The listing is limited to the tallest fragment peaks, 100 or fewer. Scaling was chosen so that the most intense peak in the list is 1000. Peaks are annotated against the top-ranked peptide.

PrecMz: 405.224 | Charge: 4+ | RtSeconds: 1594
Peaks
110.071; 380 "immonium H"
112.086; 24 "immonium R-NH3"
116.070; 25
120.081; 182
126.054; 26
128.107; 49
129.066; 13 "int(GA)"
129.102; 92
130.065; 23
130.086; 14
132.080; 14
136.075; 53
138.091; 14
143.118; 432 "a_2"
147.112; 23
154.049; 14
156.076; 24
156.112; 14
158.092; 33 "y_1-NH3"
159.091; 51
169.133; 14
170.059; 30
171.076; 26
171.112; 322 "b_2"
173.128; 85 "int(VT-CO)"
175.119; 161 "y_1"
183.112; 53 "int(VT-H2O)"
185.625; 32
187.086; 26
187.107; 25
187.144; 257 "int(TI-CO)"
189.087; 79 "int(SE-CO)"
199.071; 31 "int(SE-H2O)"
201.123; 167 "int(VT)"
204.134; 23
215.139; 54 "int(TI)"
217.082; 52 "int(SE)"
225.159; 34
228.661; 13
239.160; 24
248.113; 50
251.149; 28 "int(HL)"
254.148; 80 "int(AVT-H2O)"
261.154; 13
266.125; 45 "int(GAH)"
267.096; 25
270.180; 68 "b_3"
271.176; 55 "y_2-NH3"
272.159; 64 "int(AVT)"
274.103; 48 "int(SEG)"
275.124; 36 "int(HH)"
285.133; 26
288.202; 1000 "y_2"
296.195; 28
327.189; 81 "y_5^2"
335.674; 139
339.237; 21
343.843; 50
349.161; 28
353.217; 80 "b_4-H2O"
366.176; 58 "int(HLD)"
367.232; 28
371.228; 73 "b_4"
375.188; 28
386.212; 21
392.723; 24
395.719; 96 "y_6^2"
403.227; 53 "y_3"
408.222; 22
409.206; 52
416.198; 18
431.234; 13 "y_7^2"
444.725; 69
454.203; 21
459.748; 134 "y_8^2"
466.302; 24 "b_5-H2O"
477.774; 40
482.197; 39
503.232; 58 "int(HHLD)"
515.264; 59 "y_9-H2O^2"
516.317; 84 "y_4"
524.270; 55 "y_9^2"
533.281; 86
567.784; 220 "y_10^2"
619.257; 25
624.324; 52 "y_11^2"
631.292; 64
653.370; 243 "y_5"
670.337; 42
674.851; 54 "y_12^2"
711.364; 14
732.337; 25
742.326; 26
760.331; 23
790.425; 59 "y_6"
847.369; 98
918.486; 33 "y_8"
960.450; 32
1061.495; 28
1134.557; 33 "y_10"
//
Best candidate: VAVTISEGAHHLDLR [99%]
Modified residues: none | Intensity explained: 71% | Backbone bonds with an ion: 13 of 14 | Organism: Homo sapiens | Observed mass: 1616.867 Da

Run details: Organism(s): Homo sapiens. The sample: material: urine; clinical group: healthy; extract: protein fraction (ultrafiltration retentate, digested); fraction: fraction 7-9; method: LC-MS/MS, Q Exactive. Fragmentation was done with HCD.